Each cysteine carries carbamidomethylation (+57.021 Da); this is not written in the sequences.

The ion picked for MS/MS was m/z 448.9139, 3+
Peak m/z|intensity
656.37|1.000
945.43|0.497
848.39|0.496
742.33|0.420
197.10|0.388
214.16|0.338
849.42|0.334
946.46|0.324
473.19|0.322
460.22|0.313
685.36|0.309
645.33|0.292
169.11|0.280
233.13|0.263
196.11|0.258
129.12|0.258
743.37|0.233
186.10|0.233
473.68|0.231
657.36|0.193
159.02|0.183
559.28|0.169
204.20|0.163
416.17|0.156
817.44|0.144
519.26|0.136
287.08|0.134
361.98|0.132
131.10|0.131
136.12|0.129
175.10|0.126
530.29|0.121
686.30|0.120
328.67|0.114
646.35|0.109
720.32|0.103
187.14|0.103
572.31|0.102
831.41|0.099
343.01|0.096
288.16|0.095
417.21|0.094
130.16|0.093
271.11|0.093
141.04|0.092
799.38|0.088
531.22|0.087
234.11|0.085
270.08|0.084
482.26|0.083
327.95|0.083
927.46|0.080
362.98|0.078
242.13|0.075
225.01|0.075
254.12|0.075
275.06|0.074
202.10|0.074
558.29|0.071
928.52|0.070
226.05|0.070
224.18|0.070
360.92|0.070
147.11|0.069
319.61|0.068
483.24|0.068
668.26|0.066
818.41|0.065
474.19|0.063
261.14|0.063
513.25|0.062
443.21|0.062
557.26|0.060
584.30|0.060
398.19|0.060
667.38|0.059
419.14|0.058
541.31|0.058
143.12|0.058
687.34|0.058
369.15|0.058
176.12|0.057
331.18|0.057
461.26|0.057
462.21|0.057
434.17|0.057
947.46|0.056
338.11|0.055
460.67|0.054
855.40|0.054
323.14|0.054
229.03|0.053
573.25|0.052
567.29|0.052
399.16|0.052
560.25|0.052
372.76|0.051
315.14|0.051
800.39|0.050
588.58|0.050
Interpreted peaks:
mz,ion
147.11,y1 +K
204.20,y2 +G
416.17,y4 +PD
572.31,y5 +R
685.36,y6 +L
848.39,y7 +Y
945.43,y8 +P
473.19,y8^2
530.29,y9^2 +L
159.02,b2 +TG
287.08,b3 +Q
186.10,y2-18
398.19,y4-18
667.38,y6-18
831.41,y7-17
141.04,b2-18
270.08,b3-17
131.10,a2
136.12,immonium Y
686.30,y6 iso1
849.42,y7 iso1
946.46,y8 iso1
Sequence: TGQLPYLRPDGK
Probability: 0.99
Theoretical neutral mass: 1343.7197 Da; From protein: S-adenosylmethionine synthase (metK, Q10VU5); Location: 166-177; Species: Trichodesmium erythraeum; Precursor neutral mass: 1343.720 Da

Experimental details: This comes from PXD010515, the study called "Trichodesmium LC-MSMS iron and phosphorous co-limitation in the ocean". Source species: Trichodesmium erythraeum IMS101. Sample details: strain: IMS101. Proteins were proteolysed with trypsin. MS used: Orbitrap Fusion. Fragment tolerance: 0.5 m/z.